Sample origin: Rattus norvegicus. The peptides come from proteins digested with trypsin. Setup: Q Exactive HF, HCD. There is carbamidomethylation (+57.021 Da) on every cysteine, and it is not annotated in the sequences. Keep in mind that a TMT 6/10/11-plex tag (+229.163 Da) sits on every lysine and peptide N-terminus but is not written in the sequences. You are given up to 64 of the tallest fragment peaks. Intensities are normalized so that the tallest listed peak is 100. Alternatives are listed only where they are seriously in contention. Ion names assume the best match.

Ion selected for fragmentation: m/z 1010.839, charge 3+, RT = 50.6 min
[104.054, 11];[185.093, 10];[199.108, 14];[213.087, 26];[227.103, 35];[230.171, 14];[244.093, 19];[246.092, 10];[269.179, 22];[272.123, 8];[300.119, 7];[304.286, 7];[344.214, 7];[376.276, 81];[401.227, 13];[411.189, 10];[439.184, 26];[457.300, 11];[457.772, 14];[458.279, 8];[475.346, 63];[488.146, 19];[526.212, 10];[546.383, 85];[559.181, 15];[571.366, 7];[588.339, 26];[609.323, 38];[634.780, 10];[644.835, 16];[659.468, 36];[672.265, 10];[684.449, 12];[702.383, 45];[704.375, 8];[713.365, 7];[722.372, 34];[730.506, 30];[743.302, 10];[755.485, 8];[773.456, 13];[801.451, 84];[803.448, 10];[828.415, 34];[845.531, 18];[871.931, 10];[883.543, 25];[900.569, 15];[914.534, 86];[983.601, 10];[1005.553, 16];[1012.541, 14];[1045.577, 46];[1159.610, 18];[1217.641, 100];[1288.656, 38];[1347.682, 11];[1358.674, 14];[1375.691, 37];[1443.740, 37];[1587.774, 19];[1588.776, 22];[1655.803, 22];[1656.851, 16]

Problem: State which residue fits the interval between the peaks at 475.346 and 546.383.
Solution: The distance between the peaks is 71.037, which fits the residue mass of alanine (A), 71.037.

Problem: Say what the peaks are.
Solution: {"376.276": "y1", "475.346": "y2", "546.383": "y3", "659.468": "y4", "730.506": "y5", "845.531": "y6", "1005.553": "y7", "1217.641": "y9", "609.323": "y9^2+", "1443.740": "y11", "722.372": "y11^2+", "1655.803": "y13", "828.415": "y13^2+", "871.931": "y14^2+", "344.214": "b1", "457.300": "b2", "588.339": "b3", "702.383": "b4", "801.451": "b5", "914.534": "b6", "1045.577": "b7", "1159.610": "b8", "1288.656": "b9", "1375.691": "b10", "1587.774": "b12", "713.365": "y11-H2O^2+", "1358.674": "b10-NH3", "773.456": "a5", "185.093": "internal SP", "199.108": "internal PE-CO", "213.087": "internal PD", "227.103": "internal PE", "244.093": "internal NE", "246.092": "internal MN", "300.119": "internal SPD", "439.184": "internal PDPE", "488.146": "internal PDCD", "559.181": "internal PDCDA", "672.265": "internal PDCDAL", "104.054": "imm M", "230.171": "intact tag", "1588.776": "b12 M+1"}

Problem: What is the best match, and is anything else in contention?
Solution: NLMNVLMNESPDPEPDCDALAVK
Probability correct: 0.99

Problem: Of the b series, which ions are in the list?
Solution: b1, b2, b3, b4, b5, b6, b7, b8, b9, b10 and b12.